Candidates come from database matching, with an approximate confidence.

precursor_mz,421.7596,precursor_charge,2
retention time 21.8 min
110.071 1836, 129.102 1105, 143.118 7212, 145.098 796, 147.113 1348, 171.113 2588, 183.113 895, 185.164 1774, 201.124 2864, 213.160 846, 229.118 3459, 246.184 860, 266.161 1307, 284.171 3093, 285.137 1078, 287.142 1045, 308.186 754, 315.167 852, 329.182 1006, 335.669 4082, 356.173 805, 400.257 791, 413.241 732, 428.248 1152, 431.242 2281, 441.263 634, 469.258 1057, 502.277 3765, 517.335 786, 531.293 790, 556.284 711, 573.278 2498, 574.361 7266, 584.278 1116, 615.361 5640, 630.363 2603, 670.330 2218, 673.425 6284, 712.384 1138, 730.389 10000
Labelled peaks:
  531.29 y4
  630.36 y5 +V
  213.16 b2 +VL
  441.26 b4 +VE
  185.16 a2
  413.24 precursor-NH3++
Sequence: VLVELNR
Confidence: 90%
Chemical formula: C37H67N11O11
Monoisotopic mass: 841.5022 Da
Intensity explained: 8%
From protein: Ribonuclease, Rne/Rng family (Celly_1029, F0RE96)
Location: 228-234
Organism: Cellulophaga lytica

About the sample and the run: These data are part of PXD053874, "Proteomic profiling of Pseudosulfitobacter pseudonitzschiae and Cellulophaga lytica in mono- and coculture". The study's record names Cellulophaga lytica and Pseudosulfitobacter pseudonitzschiae. Experimental condition: material: cells from agar colonies; medium: RMAR agar (1.2% agar). The digesting enzyme was trypsin. These are HCD spectra acquired on Orbitrap Exploris 480.